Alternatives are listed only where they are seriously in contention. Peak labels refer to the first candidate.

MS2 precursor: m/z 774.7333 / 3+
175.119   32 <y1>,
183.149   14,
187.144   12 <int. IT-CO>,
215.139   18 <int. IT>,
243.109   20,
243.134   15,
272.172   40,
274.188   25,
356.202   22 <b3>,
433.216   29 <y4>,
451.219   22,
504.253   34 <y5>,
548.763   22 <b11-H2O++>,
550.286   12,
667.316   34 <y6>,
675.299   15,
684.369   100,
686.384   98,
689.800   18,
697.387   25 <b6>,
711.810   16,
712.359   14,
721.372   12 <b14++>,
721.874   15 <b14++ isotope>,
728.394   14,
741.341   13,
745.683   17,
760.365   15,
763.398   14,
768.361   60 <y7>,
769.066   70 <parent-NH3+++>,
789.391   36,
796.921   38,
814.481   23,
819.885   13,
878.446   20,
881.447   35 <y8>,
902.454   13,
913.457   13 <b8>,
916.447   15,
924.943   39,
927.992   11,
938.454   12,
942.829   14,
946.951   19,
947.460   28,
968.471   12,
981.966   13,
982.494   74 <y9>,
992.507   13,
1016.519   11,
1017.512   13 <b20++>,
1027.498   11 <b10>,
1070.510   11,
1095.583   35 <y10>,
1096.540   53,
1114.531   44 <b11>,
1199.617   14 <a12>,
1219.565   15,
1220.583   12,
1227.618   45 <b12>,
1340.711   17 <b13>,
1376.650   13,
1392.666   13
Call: RAQPLMTN(deam)GGSIITLTYAGSNR
ID confidence: 95%
PTMs: deamidation on N8 | Explained intensity: 43% | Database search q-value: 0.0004 | Protein match: Enoyl-[acyl-carrier-protein] reductase [NADH] (Pden_1651, A1B2K4) | Location: 130-151 | Stretches of unproven order: R1-Q3, P4-M6, T7-N8, G19-S20

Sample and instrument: The sample originates from Paracoccus denitrificans SD1. The sample: material: cells. Enzyme: trypsin. The peptide ions were fragmented by HCD; the mass spectrometer was Orbitrap Exploris 480.